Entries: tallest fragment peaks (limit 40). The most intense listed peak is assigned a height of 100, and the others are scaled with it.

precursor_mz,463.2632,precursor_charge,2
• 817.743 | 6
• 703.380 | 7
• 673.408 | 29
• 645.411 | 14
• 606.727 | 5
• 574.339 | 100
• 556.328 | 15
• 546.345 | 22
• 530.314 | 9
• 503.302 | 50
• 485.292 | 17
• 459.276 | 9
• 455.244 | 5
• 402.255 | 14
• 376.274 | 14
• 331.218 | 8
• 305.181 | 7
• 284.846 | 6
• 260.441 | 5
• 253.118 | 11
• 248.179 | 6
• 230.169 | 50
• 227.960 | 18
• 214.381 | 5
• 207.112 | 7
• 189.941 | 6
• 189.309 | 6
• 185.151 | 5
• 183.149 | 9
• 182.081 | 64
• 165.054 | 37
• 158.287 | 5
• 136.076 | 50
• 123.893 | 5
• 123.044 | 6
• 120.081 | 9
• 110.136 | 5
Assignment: (tmt)-TATAVAY - almost certain
Chemical formula: C39[13C]4H69N8[15N]O13
Monoisotopic mass: 924.5119 Da
Error: -0.1 ppm
Bonds covered: 6 of 6
Protein's organism: Drosophila melanogaster
Precursor neutral mass: 924.512 Da
Specificity: one end was not made by the enzyme
Assignments: 574.339 (b4), 182.081 (y1), 503.302 (b3), 230.169 (intact tag), 136.076 (Imm-Y), 673.408 (b5), 546.345 (a4), 485.292 (b3-H2O), 556.328 (b4-H2O), 645.411 (a5), 402.255 (b2), 253.118 (y2), 331.218 (b1)

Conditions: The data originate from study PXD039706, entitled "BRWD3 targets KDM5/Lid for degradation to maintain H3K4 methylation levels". organism=Drosophila melanogaster. The sample: material: embryos; time: 18-24 h after egg laying; extract: anti-HA immunoprecipitation; mixed conditions: BRWD3-HA IP and Oregon-R control IP, 3 replicates each. Enzyme: trypsin. MS/MS on Orbitrap Fusion, fragmentation by HCD.